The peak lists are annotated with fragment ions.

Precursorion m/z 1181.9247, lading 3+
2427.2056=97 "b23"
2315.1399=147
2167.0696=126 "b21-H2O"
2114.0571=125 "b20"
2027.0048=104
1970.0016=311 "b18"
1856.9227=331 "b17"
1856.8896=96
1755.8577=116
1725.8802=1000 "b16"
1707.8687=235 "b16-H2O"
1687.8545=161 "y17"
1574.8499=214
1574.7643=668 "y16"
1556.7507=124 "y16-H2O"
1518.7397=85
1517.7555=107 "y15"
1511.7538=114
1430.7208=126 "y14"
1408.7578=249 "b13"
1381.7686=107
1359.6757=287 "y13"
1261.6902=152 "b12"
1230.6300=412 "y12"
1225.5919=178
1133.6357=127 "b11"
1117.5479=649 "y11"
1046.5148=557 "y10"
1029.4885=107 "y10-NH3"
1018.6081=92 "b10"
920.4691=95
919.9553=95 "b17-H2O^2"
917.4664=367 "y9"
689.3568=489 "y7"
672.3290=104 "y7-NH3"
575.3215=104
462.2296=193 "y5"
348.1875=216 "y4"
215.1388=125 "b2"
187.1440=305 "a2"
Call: TIGTKPVAHIDQFTTDMLGSAELAEEVNLNGSGK
How sure: 99%
Calculated mass: 3542.7563 Da; Precursor mass error: -1.1 ppm; Share of listed intensity explained: 85%; Stretches of unproven order: T1-I2, G3-I10, T14-D16, E26-V27, N28-L29, G31-K34

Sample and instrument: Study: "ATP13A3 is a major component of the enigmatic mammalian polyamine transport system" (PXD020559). organism=Cricetulus griseus. The sample: strain: CHO cells; material: cells; extract: membrane fraction. Proteins were subjected to digestion with trypsin. What were the spectra measured on? Q Exactive HF. Where isotope peaks gave a fragment's charge, it was converted to its singly charged m/z.